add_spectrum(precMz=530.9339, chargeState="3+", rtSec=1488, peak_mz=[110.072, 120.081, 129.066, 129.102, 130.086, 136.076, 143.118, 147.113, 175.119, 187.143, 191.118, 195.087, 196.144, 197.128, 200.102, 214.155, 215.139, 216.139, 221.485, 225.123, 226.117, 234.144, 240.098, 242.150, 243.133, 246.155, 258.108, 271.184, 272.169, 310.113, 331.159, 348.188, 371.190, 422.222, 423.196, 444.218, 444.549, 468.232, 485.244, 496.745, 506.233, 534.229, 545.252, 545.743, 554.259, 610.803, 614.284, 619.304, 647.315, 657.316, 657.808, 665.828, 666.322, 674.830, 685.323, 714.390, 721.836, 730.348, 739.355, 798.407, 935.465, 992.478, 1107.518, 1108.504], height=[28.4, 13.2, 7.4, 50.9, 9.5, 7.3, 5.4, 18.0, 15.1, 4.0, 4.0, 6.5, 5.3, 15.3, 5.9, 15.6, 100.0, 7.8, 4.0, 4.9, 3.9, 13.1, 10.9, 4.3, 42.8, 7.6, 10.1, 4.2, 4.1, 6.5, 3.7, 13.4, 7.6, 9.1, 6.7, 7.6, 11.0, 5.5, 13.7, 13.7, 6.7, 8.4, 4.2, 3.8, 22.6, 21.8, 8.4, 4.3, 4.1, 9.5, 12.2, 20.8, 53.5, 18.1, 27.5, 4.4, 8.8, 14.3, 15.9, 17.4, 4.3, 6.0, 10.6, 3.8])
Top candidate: LEQIDGHIAEHNSK
Probability: 0.99
Other contenders: none close
Chemical formula: C67H107N21O24 | Calculated monoisotopic mass: 1589.7798 Da | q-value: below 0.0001 | Source protein: Structural maintenance of chromosomes protein 4 (SMC4, Q9NTJ3) | Location: 1018-1031 | Protein's organism: Homo sapiens | Precursor neutral mass: 1589.780 Da | Residues the ladder does not order: none
Labelled peaks:
110.07,imm(H)
129.10,y1-H2O
130.09,y1-NH3
147.11,y1
195.09,int GH
214.16,int QI-CO
215.14,a2
225.12,b2-H2O
234.14,y2
240.10,int EQ-H2O
242.15,int QI
243.13,b2
258.11,int EQ
310.11,int DGH
331.16,y3-NH3
348.19,y3
371.19,b3
423.20,int IDGH
468.23,y8^2+
485.24,y4
496.75,y9^2+
545.25,y10-H2O^2+
545.74,y10-NH3^2+
554.26,y10^2+
610.80,y11^2+
614.28,y5
665.83,y12-H2O^2+
666.32,y12-NH3^2+
674.83,y12^2+
685.32,y6
730.35,y13-H2O^2+
739.36,y13^2+
798.41,y7
935.47,y8
992.48,y9
1107.52,y10

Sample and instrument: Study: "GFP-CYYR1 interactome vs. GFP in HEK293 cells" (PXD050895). The specimen is from Homo sapiens. Recorded for this sample: strain: HEK293; material: cell lysate; extract: GFP-Trap affinity pull-down. Protease for the digest: trypsin. Instrument: Q Exactive HF-X; fragmentation: HCD.